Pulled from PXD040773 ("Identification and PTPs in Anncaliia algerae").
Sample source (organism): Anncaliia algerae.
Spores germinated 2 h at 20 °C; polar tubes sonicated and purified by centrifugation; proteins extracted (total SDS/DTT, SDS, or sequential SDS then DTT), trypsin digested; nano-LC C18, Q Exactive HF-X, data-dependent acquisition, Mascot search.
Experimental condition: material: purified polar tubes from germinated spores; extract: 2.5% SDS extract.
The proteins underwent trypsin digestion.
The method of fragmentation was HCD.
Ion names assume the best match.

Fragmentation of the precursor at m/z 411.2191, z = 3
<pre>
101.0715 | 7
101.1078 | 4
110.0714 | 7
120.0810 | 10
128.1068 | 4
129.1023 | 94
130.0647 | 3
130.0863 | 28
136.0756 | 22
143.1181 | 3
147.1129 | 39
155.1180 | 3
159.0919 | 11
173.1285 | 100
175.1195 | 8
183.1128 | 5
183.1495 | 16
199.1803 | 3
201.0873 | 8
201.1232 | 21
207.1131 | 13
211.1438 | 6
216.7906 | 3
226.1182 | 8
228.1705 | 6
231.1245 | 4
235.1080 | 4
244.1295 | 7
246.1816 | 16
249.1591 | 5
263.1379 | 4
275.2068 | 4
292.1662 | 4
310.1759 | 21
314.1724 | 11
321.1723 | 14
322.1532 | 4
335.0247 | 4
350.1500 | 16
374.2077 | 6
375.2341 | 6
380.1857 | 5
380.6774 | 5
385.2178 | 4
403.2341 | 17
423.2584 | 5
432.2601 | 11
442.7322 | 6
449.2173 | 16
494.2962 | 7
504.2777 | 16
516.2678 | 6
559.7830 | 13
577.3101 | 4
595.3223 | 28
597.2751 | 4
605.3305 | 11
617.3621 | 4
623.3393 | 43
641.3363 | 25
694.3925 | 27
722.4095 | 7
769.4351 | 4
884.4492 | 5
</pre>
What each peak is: 175.12 (y1+) | 375.23 (y3+) | 504.28 (y4+) | 641.34 (y5+) | 321.17 (y5++) | 769.44 (y6+) | 385.22 (y6++) | 884.45 (y7+) | 442.73 (y7++) | 516.27 (y8++) | 559.78 (y9++) | 201.12 (b2+) | 244.13 (y4-NH3++) | 183.11 (b2-H2O+) | 173.13 (a2+) | 101.11 (Imm-K) | 110.07 (Imm-H) | 120.08 (Imm-F)
First choice: ISFDKHEISR, 99%
Mods: none | Formula: C54H86N16O17 | Explained intensity: 31% | Bond coverage: 8 of 9 | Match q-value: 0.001 | Precursor neutral mass: 1230.635 Da | Residues whose order the peaks leave open: I8-S9